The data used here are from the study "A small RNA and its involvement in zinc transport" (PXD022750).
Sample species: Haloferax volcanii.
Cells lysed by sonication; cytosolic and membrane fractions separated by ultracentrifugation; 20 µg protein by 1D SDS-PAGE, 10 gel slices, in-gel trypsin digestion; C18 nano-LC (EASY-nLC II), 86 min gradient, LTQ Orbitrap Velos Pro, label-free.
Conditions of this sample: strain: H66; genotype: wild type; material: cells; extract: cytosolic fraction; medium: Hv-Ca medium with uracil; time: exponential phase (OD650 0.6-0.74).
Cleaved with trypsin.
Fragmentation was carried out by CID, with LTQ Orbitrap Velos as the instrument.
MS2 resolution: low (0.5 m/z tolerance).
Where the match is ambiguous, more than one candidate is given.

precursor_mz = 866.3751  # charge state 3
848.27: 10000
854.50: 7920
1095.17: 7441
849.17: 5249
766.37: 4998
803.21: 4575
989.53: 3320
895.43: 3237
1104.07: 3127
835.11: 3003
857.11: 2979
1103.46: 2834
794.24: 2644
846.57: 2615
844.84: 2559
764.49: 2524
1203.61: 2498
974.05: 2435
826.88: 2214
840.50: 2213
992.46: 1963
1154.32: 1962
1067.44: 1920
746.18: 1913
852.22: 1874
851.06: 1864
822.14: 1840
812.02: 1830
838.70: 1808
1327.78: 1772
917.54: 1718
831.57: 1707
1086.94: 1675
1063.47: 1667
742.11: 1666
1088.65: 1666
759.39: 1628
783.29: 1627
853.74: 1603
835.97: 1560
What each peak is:
y6	766.37
y7 +E	895.43
y13++	803.21
y18++	1103.46
b6	764.49
b8 +DI	992.46
b16++	989.53
b9-H2O	1088.65
Possible sequences:
1. QYVPYIDINDSDDYEFDNTNR selected as M+1 (0.65)
Measured neutral mass: 2596.103 Da (M+1 peak)